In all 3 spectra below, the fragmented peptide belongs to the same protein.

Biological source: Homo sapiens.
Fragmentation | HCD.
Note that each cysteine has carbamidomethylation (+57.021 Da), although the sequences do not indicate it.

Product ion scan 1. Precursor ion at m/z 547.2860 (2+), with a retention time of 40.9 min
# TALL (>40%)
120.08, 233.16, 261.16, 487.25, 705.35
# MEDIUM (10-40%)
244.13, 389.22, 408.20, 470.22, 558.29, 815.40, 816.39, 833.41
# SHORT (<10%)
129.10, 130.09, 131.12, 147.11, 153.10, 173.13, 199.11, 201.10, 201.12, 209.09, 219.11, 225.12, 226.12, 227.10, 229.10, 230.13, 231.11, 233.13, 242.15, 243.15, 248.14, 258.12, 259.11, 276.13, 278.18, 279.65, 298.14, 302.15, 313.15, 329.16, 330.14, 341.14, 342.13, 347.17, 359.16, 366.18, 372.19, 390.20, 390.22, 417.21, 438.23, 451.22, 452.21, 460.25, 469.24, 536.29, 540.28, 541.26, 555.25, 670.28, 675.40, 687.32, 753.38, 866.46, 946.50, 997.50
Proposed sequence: FLQFAPENK
Match confidence: 99%
Peaks accounted for: 120.08 -> Imm-F; 129.10 -> y1-18; 130.09 -> y1-17; 147.11 -> y1; 199.11 -> internal PE-28; 209.09 -> internal PE-18; 219.11 -> internal FA; 227.10 -> internal PE; 233.16 -> a2; 242.15 -> internal LQ; 243.15 -> b2-18; 244.13 -> y4^2+; 248.14 -> internal QF-28; 261.16 -> b2; 276.13 -> internal QF; 279.65 -> y5^2+; 298.14 -> internal APE; 341.14 -> internal PEN; 347.17 -> internal QFA; 372.19 -> b3-17; 389.22 -> b3; 390.20 -> y3; 408.20 -> y7-18^2+; 417.21 -> y7^2+; 460.25 -> internal LQFA; 469.24 -> y4-18; 470.22 -> y4-17; 487.25 -> y4; 536.29 -> b4; 540.28 -> y5-18; 541.26 -> y5-17; 558.29 -> y5; 705.35 -> y6; 815.40 -> b7-18; 816.39 -> b7-17; 833.41 -> b7; 946.50 -> y8

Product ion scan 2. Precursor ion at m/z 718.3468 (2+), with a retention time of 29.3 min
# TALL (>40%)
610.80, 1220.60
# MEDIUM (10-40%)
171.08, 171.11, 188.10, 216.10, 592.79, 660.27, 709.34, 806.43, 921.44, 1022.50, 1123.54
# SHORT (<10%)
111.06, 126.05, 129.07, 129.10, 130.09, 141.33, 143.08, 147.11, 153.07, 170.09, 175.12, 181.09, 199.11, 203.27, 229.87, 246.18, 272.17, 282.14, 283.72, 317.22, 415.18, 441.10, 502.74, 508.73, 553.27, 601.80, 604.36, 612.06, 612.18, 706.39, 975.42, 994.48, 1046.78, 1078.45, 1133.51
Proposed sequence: NTPTTDSDSSIAVK
Match confidence: 99%
Peaks accounted for: 129.10 -> y1-18; 130.09 -> y1-17; 147.11 -> y1; 171.11 -> internal AV; 181.09 -> internal TP-18; 188.10 -> a2; 199.11 -> internal TP; 216.10 -> b2; 246.18 -> y2; 317.22 -> y3; 415.18 -> internal PTTD; 502.74 -> y10-18^2+; 553.27 -> y11-18^2+; 601.80 -> y12-18^2+; 604.36 -> y6; 610.80 -> y12^2+; 709.34 -> parent-18^2+; 806.43 -> y8; 921.44 -> y9; 1022.50 -> y10; 1123.54 -> y11; 1220.60 -> y12

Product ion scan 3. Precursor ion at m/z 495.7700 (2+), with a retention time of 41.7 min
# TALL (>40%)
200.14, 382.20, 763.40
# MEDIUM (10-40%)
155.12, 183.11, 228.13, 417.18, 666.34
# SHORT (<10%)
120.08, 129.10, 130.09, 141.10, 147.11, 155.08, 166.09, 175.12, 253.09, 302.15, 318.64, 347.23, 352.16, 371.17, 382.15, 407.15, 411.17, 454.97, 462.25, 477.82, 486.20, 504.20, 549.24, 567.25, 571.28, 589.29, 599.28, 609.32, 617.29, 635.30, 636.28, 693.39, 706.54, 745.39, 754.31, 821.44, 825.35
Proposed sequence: NIPGFDSIK
Match confidence: 90%
Peaks accounted for: 120.08 -> Imm-F; 129.10 -> y1-18; 130.09 -> y1-17; 147.11 -> y1; 155.08 -> internal PG; 200.14 -> a2; 228.13 -> b2; 302.15 -> internal PGF; 347.23 -> y3; 407.15 -> internal GFDS; 417.18 -> internal PGFD; 462.25 -> y4; 504.20 -> internal PGFDS; 609.32 -> y5; 617.29 -> internal PGFDSI; 666.34 -> y6; 745.39 -> y7-18; 763.40 -> y7

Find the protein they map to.
Protein kintoun (DNAAF2, Q9NVR5).

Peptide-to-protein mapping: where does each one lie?
FLQFAPENK (571-579), NTPTTDSDSSIAVK (702-715), NIPGFDSIK (797-805).

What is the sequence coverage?
Covered residues: 32/837 (4%).